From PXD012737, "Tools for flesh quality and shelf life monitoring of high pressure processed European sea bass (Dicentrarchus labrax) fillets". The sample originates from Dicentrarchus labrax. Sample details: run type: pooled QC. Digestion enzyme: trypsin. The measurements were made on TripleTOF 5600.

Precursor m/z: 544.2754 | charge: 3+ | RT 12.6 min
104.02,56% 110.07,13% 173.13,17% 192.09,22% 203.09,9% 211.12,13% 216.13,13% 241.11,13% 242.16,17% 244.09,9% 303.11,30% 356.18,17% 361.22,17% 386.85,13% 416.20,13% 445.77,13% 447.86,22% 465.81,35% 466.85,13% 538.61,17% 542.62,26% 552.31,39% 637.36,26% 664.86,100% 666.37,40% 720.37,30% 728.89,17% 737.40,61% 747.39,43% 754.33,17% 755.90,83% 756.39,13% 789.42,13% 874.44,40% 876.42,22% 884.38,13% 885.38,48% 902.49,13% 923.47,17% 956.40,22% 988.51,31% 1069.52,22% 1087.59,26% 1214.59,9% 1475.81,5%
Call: C[Propionamide]QIQVNHANYITR (0.99)
Formula: C69H111N23O21S
Monoisotopic mass: 1629.8046 Da
Precursor mass error: -0.1 ppm
Explained intensity: 38%
Bonds covered: 8 of 12
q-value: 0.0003
Protein: Nebulin (NEB, A0A8C4F3W3)
Organism: Dicentrarchus labrax
Precursor neutral mass: 1629.804 Da
Fragment ions: {"664.86": "y11++", "737.40": "y6", "666.37": "y5", "874.44": "y7", "552.31": "y4", "988.51": "y8", "303.11": "b2", "720.37": "y6-NH3", "876.42": "b7-H2O", "538.61": "parent-NH3+++", "728.89": "y12++", "416.20": "b3"}